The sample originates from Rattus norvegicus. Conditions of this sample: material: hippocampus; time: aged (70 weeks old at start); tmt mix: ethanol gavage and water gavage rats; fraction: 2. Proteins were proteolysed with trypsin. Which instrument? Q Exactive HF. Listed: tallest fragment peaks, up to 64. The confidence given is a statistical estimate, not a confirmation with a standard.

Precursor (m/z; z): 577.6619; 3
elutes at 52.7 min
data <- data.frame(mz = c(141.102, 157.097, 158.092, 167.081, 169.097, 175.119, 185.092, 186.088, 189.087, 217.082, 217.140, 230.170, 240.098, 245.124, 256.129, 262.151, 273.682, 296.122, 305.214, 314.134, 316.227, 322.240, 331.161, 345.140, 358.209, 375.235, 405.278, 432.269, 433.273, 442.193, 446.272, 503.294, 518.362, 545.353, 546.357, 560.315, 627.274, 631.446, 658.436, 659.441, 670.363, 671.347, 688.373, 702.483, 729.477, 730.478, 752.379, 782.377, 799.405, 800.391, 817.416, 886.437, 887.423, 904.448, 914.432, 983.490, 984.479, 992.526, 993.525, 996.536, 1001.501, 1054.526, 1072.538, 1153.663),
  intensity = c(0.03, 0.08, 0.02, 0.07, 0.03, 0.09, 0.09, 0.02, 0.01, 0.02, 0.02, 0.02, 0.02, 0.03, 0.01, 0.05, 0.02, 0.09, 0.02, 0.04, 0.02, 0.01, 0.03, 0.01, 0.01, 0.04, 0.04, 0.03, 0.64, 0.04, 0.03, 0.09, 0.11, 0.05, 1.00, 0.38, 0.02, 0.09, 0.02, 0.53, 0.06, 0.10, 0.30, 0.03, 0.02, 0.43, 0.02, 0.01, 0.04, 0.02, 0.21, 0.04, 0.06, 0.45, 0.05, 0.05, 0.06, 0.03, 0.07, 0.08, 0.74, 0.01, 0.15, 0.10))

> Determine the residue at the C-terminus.
Arginine, i.e. R.

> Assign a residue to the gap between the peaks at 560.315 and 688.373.
Difference 128.058, in line with glutamine (Q) (residue mass 128.059).

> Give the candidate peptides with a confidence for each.
[+304.2071]-QLIAPSEQGGALSR
Probability correct: 99%

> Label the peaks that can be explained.
int(AP-CO) 141.102
int(PS-CO) 157.097
y1-NH3 158.092
int(PS-H2O) 167.081
int(AP) 169.097
y1 175.119
int(PS) 185.092
int(QG) 186.088
int(SE-CO) 189.087
int(SE) 217.082
y2-NH3 245.124
int(APS) 256.129
y2 262.151
int(PSE-H2O) 296.122
cleaved tag 305.214
int(PSE) 314.134
int(SEQ) 345.140
y3-NH3 358.209
y3 375.235
a1 405.278
b1 433.273
int(PSEQ) 442.193
y4 446.272
y5 503.294
a2 518.362
b2 546.357
y6 560.315
a3 631.446
b3 659.441
y7-H2O 670.363
y7-NH3 671.347
y7 688.373
a4 702.483
b4 730.478
y8-H2O 799.405
y8-NH3 800.391
y8 817.416
y9-H2O 886.437
y9-NH3 887.423
y9 904.448
y10-H2O 983.490
y10-NH3 984.479
y10 1001.501
y11-H2O 1054.526
y11 1072.538
b8-H2O 1153.663

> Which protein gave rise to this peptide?
AP-3 complex subunit beta (Ap3b2, A0ABK0LE23), residues 627 to 640.

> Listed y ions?
y1, y2, y3, y4, y5, y6, y7, y8, y9, y10 and y11.

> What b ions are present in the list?
b1, b2, b3 and b4.